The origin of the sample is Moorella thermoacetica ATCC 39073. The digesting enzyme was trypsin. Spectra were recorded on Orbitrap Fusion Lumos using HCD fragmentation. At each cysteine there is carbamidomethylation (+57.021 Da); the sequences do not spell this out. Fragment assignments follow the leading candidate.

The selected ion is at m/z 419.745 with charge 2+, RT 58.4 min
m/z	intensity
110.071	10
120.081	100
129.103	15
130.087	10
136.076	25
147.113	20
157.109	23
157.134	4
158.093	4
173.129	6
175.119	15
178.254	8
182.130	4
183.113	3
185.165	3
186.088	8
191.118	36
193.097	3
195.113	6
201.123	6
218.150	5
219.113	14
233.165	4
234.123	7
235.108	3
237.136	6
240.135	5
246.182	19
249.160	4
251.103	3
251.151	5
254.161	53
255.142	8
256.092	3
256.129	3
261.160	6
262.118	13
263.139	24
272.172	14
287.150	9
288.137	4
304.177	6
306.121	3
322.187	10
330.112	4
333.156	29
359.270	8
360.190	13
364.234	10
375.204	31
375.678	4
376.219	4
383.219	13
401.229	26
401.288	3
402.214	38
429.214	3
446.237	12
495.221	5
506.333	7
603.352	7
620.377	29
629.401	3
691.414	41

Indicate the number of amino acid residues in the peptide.
A total of 7 residues.

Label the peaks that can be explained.
147.113 = y1 | 246.182 = y2 | 359.270 = y3 | 506.333 = y4 | 620.377 = y5 | 691.414 = y6 | 219.113 = b2 | 333.156 = b3 | 129.103 = y1-H2O | 130.087 = y1-NH3 | 603.352 = y5-NH3 | 191.118 = a2 | 375.204 = int(NFL) | 446.237 = int(ANFL) | 120.081 = F immonium

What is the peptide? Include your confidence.
FANFLVK (confidence 99%)

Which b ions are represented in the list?
b2 and b3.